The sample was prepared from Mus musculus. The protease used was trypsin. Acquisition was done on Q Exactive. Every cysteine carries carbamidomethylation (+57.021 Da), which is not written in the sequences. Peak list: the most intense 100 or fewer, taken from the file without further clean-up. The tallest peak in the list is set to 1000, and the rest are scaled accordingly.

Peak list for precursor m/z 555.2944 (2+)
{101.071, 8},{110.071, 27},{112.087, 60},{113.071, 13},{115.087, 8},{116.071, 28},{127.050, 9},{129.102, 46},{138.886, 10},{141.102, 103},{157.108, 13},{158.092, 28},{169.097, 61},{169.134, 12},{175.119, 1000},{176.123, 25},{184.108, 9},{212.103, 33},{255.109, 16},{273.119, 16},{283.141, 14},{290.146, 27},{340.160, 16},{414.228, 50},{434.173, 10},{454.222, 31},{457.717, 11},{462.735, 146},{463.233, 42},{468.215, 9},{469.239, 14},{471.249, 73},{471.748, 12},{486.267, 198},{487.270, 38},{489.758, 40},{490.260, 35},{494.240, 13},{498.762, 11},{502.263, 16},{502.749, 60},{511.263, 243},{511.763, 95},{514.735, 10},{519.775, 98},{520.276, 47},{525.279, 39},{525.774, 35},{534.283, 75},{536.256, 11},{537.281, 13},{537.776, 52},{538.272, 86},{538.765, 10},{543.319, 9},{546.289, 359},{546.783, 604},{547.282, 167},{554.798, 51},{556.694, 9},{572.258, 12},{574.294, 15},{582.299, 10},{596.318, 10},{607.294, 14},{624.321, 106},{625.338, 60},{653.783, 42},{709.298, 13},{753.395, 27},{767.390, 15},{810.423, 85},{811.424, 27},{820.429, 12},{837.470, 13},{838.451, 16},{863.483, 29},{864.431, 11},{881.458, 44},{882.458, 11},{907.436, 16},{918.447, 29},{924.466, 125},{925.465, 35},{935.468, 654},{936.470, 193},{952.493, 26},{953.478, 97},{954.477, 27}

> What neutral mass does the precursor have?
Result 1108.574 Da; calc: (m/z − 1.00728) × 2.

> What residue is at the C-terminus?
Residue: arginine (R).

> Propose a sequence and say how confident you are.
  APNGQRPVDR 0.99

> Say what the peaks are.
imm. Q at 101.07, imm. R-NH3 at 112.09, a2 at 141.10, y1-H2O at 157.11, y1-NH3 at 158.09, b2 at 169.10, y1 at 175.12, y1 M+1 at 176.12, internal PN-CO at 184.11, internal PN at 212.10, y2-NH3 at 273.12, b3 at 283.14, y2 at 290.15, b4 at 340.16, y7^2 at 414.23, y8-NH3^2 at 462.74, y8-NH3^2 M+1 at 463.23, y4-NH3 at 469.24, y8^2 at 471.25, y8^2 M+1 at 471.75, y4 at 486.27, y4 M+1 at 487.27, y9-NH3^2 at 511.26, y9-NH3^2 M+1 at 511.76, y9^2 at 519.78, y9^2 M+1 at 520.28, prec-H2O^2 at 546.29, prec-NH3^2 at 546.78, prec-NH3^2 M+1 at 547.28, b6-NH3 at 607.29, b6 at 624.32, y5-NH3 at 625.34, y6-NH3 at 753.40, y7-NH3 at 810.42, y7-NH3 M+1 at 811.42, b9-NH3 at 918.45, y8-NH3 at 924.47, y8-NH3 M+1 at 925.47, b9 at 935.47, b9 M+1 at 936.47

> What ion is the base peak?
m/z 175.119: y1, the last residue (R), charge 1+.

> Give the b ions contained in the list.
b2, b3, b4, b6 and b9.

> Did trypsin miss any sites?
Zero.

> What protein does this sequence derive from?
Lysophosphatidic acid phosphatase type 6 (Acp6, Q8BP40), residues 29 to 38.